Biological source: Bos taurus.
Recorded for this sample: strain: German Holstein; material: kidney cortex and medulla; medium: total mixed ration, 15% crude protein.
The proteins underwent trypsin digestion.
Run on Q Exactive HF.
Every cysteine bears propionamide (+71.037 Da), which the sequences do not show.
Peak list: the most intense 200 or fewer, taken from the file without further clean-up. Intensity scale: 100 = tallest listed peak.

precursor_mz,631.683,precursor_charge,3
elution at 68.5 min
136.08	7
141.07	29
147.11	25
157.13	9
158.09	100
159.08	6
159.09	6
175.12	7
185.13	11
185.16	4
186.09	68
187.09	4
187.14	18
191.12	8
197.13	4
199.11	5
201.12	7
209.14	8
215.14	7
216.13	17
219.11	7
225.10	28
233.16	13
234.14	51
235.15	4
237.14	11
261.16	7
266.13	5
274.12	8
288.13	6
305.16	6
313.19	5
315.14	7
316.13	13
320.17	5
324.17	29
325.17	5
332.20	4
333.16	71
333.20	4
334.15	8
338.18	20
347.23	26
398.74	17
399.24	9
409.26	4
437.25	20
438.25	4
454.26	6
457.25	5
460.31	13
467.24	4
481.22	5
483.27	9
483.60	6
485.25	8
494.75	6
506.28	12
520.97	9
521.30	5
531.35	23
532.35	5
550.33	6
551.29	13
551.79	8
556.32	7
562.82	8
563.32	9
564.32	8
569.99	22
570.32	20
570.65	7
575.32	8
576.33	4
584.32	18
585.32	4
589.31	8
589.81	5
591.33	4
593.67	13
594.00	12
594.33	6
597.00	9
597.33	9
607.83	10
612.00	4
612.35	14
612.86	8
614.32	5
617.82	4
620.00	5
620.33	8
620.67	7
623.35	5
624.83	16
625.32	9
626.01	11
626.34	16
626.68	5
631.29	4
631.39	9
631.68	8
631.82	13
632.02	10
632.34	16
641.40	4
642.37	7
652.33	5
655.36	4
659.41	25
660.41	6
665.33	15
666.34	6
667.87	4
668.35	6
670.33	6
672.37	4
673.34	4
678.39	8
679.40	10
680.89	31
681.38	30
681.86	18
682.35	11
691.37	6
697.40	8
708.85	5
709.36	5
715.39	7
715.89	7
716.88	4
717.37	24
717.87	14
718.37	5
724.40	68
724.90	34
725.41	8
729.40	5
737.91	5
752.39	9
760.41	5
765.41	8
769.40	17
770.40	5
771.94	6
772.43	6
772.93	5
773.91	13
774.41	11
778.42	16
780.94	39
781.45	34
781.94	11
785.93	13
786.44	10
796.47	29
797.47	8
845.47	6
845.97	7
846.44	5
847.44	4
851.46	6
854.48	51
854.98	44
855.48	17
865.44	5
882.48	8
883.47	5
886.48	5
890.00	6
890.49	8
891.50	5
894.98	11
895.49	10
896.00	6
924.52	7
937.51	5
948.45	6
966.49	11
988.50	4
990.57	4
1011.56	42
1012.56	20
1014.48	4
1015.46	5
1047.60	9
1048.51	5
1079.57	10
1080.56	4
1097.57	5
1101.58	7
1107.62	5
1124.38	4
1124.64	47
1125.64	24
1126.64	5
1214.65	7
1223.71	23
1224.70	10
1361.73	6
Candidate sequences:
1. NAFLSHVISQHQALLSK - firm, 99%
Intensity explained: 68%; Precursor neutral mass: 1892.027 Da; Specificity: one end was not made by the enzyme
Ions assigned: 147.11 y1, 157.13 int AL-CO, 158.09 a2, 159.09 a2 M+1, 185.13 int AL, 186.09 b2, 187.09 b2 M+1, 191.12 int AF-CO, 201.12 int LS, 209.14 int HV-CO, 216.13 y2-H2O, 219.11 int AF, 225.10 int SH, 233.16 int FL-CO, 234.14 y2, 235.15 y2 M+1, 237.14 int HV, 261.16 int FL, 266.13 int QH, 305.16 a3, 313.19 int QAL, 315.14 b3-H2O, 316.13 b3-NH3, 320.17 int LSH-H2O, 324.17 int SHV, 325.17 int SHV M+1, 333.16 b3, 338.18 int LSH, 347.23 y3, 398.74 y7++, 399.24 y7++ M+1, 437.25 int LSHV, 438.25 int LSHV M+1, 460.31 y4, 481.22 int SQHQ, 485.25 int FLSH, 506.28 y9++, 520.97 y14+++, 521.30 y14+++ M+1, 531.35 y5, 562.82 y10++, 563.32 y10++ M+1, 569.99 y15+++, 570.32 y15+++ M+1, 570.65 y15+++ M+2, 593.67 y16+++, 612.35 y11++, 612.86 y11++ M+1, 617.82 b11++, 626.01 p-NH3+++, 626.34 p-NH3+++ M+1, 626.68 p-NH3+++ M+2, 631.68 p+++, 632.02 p+++ M+1, 641.40 y6-H2O, 642.37 y6-NH3, 659.41 y6, 660.41 y6 M+1, 670.33 b6, 672.37 y12-NH3++, 673.34 b12-NH3++, 680.89 y12++, 681.38 y12++ M+1, 708.85 b13-NH3++, 709.36 b13-NH3++ M+1, 715.39 y13-H2O++, 715.89 y13-NH3++, 717.37 b13++, 717.87 b13++ M+1, 718.37 b13++ M+2, 724.40 y13++, 724.90 y13++ M+1, 725.41 y13++ M+2, 769.40 b7, 771.94 y14-H2O++, 773.91 b14++, 774.41 b14++ M+1, 780.94 y14++, 781.45 y14++ M+1, 796.47 y7, 797.47 y7 M+1, 845.47 y15-H2O++, 845.97 y15-NH3++, 854.48 y15++, 854.98 y15++ M+1, 855.48 y15++ M+2, 882.48 b8, 883.47 b8 M+1, 890.00 y16++, 924.52 y8, 1011.56 y9, 1012.56 y9 M+1, 1097.57 b10, 1107.62 y10-NH3, 1124.64 y10, 1125.64 y10 M+1, 1126.64 y10 M+2, 1223.71 y11